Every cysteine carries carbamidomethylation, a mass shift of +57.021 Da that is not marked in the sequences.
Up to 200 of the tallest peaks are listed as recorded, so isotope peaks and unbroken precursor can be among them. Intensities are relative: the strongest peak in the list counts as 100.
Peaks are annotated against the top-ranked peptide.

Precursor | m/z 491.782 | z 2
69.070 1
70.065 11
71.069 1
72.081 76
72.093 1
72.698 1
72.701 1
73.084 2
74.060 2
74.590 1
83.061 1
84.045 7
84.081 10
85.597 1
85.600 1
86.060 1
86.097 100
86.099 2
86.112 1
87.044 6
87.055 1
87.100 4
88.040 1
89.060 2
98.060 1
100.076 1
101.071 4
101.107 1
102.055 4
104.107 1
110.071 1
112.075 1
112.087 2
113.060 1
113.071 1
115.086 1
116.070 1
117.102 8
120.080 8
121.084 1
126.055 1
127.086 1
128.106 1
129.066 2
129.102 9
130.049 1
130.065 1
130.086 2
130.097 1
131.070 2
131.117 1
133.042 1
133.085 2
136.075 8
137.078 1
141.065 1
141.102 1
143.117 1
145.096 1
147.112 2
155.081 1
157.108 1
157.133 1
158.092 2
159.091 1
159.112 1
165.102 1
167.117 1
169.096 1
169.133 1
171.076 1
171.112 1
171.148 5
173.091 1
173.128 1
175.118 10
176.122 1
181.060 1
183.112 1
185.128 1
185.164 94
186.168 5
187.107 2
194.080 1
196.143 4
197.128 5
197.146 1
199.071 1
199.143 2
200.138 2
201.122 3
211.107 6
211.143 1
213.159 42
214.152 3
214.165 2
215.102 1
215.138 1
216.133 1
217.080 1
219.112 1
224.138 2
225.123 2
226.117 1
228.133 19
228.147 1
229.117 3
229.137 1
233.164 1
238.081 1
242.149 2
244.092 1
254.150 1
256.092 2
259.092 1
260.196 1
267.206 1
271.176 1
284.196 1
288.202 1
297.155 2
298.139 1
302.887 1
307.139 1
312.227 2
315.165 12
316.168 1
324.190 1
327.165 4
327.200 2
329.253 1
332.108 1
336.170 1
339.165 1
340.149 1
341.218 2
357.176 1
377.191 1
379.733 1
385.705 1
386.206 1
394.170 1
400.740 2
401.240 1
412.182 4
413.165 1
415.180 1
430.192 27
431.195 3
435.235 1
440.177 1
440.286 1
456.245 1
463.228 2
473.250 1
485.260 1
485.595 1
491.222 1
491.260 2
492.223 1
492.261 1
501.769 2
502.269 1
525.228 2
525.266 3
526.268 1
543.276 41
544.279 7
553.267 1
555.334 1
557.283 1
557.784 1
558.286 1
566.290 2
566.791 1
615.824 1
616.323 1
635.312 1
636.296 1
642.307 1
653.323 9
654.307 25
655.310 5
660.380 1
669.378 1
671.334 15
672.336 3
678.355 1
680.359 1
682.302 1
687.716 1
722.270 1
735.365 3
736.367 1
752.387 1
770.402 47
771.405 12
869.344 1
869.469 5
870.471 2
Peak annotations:
72.081: imm. V
84.045: imm. Q-NH3
84.081: imm. K-NH3
86.097: imm. L/I
88.040: imm. D
101.071: imm. Q
101.107: imm. K
129.102: y1-H2O
130.086: y1-NH3
147.112: y1
171.148: int. VV-CO
185.164: a2
186.168: a2+i
199.143: int. VV
200.138: y2-H2O
201.122: y2-NH3
213.159: b2
214.152: int. QI-CO
214.165: b2+i
228.133: int. VQ
229.117: int. ID
229.137: int. VQ+i
242.149: int. QI
297.155: y3-H2O
298.139: y3-NH3
312.227: b3
315.165: y3
316.168: y3+i
327.165: y6-H2O^2
327.200: int. VVQ
336.170: y6^2
341.218: int. VQI
357.176: int. QID
377.191: y7-NH3^2
385.705: y7^2
386.206: y7^2+i
412.182: y4-H2O
413.165: y4-NH3
430.192: y4
431.195: y4+i
435.235: y8^2
440.286: b4
456.245: int. VQID
525.266: y5-H2O
526.268: y5-H2O+i
543.276: y5
544.279: y5+i
653.323: y6-H2O
654.307: y6-NH3
655.310: y6-NH3+i
671.334: y6
672.336: y6+i
752.387: y7-H2O
770.402: y7
771.405: y7+i
869.469: y8
870.471: y8+i
First choice: LVVQIDN(-nh3)AK (favoured)

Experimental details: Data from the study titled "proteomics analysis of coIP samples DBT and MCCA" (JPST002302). Species sampled: Mus musculus. Experimental condition: genotype: wild type; treatment: anti-MCCA antibody pull-down. Protease for the digest: trypsin. For these measurements the instrument was Q Exactive and fragmentation was done by HCD.